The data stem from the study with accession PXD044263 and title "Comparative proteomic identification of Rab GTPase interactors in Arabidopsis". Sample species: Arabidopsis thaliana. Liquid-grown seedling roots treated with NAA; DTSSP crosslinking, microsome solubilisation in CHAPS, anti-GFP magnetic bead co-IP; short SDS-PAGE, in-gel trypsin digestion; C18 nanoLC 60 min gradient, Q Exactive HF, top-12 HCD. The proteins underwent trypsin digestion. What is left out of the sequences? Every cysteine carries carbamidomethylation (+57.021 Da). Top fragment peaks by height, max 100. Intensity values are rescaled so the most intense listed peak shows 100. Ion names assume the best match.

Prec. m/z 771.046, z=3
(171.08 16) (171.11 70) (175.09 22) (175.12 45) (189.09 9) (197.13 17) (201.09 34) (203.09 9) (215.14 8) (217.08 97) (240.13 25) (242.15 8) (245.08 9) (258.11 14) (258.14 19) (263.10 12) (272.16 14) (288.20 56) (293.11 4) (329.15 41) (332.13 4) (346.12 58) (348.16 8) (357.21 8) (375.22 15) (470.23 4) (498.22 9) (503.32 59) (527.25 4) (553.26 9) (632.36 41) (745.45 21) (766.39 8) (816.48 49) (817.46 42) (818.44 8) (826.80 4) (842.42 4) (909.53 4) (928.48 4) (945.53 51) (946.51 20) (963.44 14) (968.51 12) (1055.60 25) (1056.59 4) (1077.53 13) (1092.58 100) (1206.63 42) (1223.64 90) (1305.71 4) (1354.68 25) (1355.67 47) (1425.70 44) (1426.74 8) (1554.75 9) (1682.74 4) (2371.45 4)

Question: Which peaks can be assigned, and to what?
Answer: y3 +VEK at 375.22, y4 +K at 503.32, y5 +E at 632.36, y6 +L at 745.45, y7 +A at 816.48, y8 +E at 945.53, y9 +F at 1092.58, y10 +M at 1223.64, y11 +M at 1354.68, y12 +A at 1425.70, y13 +E at 1554.75, b2 +GL at 171.11, b3 +T at 272.16, y2-H2O at 258.14, y3-H2O at 357.21, y10-NH3 at 1206.63, b5-H2O at 498.22, internal-AM-CO at 175.09, internal-TD-CO at 189.09, internal-LT-H2O at 197.13, internal-AE at 201.09, internal-AM at 203.09, internal-LT at 215.14, internal-TD at 217.08, internal-LGA at 242.15, internal-DE at 245.08, internal-GAE at 258.11, internal-GAEA at 329.15, internal-EAM at 332.13, internal-TDE at 346.12

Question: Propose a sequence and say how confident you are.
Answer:
1) GLTDELGAEAMMFEALEKVEK: 99%

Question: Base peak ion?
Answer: Assignment for m/z 1092.58: y9, i.e. the last 9 residues (FEALEKVEK), charge 1+.

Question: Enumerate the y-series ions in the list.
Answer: y3, y4, y5, y6, y7, y8, y9, y10, y11, y12 and y13.

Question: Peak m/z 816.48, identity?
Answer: The peak at m/z 816.48 is y7: the last 7 residues (ALEKVEK), charge 1+.